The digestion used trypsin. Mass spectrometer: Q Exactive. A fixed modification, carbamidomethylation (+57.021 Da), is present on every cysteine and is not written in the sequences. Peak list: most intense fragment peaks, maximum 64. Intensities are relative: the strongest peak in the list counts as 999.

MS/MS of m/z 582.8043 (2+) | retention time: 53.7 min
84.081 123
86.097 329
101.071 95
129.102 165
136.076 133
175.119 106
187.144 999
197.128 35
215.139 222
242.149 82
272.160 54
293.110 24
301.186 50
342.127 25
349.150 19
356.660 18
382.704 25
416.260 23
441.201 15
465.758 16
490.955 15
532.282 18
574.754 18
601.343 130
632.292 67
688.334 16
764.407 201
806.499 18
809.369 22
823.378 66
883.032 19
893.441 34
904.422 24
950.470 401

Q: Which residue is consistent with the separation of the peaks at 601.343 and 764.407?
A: Subtraction gives 163.064, which matches the residue mass of tyrosine (Y) (163.063).

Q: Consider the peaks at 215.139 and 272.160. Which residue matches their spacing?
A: The gap equals 57.021 and corresponds to glycine (G), which has a residue mass of 57.021.

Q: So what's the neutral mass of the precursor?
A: The calculation (m/z − 1.00728) × 2 returns 1163.594 Da.

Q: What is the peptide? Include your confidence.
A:
#1 TLGEYGQLQR, probability 99%

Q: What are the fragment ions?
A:
* 187.144 = a(2)
* 950.470 = y(8)
* 86.097 = Imm-L/I
* 215.139 = b(2)
* 764.407 = y(6)
* 136.076 = Imm-Y
* 601.343 = y(5)
* 175.119 = y(1)
* 101.071 = Imm-Q
* 242.149 = internal QL
* 272.160 = b(3)
* 197.128 = b(2)-H2O
* 893.441 = y(7)
* 382.704 = y(6)²⁺
* 293.110 = internal EY
* 416.260 = y(3)
* 349.150 = internal YGQ
* 532.282 = y(9)²⁺

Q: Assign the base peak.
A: Peak m/z 187.144 -> a(2): the first 2 residues (TL), charge 1+, minus CO.

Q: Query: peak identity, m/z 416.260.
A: The signal at m/z 416.260 corresponds to y(3), namely the last 3 residues (LQR), charge 1+.

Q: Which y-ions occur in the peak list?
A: y1, y3, y5, y6, y7, y8 and y9.